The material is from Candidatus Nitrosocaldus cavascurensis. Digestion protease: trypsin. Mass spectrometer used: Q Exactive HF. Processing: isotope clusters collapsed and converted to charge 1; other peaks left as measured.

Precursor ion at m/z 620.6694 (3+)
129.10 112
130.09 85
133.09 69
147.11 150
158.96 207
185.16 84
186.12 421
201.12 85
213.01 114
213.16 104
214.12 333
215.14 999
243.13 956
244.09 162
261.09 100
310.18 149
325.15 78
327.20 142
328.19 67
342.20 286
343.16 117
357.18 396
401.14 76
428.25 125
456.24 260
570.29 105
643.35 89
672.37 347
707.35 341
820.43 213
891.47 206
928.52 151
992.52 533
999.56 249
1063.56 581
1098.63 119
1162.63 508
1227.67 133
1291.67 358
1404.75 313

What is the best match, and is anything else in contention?
LENVLEVATALHM[Oxidation]LYK [99%]

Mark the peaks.
y1-18 at 129.10, y1-17 at 130.09, y1 at 147.11, internal-VL-28 at 185.16, internal-NV-28 at 186.12, internal-VL at 213.16, internal-NV at 214.12, a2 at 215.14, b2 at 243.13, internal-EN at 244.09, y2 at 310.18, internal-ENV-18 at 325.15, internal-NVL at 327.20, internal-VLE at 342.20, internal-ENV at 343.16, b3 at 357.18, a4 at 428.25, b4 at 456.24, y4 at 570.29, y5-64 at 643.35, y5 at 707.35, y6 at 820.43, y7 at 891.47, y8-64 at 928.52, y8 at 992.52, y9-64 at 999.56, y9 at 1063.56, y10-64 at 1098.63, y10 at 1162.63, y11-64 at 1227.67, y11 at 1291.67, y12 at 1404.75